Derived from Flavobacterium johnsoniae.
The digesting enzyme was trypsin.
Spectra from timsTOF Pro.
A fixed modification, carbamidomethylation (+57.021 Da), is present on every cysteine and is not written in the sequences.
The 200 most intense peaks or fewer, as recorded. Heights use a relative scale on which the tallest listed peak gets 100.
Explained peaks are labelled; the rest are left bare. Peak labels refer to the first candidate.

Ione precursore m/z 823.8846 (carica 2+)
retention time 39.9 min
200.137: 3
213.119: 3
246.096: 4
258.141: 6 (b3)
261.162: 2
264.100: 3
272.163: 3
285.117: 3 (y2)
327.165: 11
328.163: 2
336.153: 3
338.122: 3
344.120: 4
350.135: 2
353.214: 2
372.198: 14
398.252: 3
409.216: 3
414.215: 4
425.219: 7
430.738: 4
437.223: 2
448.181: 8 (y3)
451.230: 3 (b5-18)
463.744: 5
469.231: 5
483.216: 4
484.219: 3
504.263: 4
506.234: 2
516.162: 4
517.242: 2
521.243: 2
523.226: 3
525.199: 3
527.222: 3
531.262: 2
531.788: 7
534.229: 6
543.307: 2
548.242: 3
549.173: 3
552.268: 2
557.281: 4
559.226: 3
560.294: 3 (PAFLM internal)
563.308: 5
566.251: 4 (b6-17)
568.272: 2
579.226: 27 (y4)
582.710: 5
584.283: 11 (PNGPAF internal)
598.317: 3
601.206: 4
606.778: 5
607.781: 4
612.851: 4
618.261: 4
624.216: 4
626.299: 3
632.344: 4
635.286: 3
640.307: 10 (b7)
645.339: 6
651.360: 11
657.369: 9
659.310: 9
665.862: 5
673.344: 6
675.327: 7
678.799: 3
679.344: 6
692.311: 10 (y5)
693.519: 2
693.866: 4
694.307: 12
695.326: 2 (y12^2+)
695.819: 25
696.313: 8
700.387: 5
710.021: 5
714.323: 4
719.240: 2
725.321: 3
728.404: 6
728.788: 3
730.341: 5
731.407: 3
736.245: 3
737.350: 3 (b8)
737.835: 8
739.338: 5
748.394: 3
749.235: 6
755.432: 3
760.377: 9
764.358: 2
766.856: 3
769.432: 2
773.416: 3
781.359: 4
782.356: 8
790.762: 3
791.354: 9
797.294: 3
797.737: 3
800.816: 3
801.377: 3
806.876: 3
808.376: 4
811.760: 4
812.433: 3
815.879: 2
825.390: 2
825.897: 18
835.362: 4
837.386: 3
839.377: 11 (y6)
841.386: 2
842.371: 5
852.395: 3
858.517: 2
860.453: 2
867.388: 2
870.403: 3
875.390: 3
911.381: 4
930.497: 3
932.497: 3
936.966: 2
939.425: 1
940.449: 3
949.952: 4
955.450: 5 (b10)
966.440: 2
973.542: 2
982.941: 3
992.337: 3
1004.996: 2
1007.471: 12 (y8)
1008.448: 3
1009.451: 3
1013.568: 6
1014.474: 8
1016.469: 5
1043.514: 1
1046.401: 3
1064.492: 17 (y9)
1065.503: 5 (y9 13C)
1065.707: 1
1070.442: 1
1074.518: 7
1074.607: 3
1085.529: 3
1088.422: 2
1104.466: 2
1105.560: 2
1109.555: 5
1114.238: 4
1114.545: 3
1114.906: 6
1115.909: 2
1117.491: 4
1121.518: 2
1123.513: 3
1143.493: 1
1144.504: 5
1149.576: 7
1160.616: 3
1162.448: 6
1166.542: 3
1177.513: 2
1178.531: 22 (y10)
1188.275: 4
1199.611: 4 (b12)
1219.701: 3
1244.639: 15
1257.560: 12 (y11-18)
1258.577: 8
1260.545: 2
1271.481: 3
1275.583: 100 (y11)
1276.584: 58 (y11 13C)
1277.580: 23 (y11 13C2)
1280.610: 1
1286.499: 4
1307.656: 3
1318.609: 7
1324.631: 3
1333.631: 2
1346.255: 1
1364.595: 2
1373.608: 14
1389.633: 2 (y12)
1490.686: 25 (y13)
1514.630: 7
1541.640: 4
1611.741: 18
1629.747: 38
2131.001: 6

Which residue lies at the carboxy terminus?
Histidine [H].

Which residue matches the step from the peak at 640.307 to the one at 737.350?
They sit 97.043 apart, and that matches proline (P) (residue mass 97.053).

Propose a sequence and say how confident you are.
GVTNPNGPAFLMYEH
Reliability: 99%
Alternatives: none close

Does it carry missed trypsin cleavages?
Missed cleavages: none.

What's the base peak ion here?
The peak at m/z 1275.583 is the ion y11, which here means the last 11 residues (PNGPAFLMYEH), charge 1+.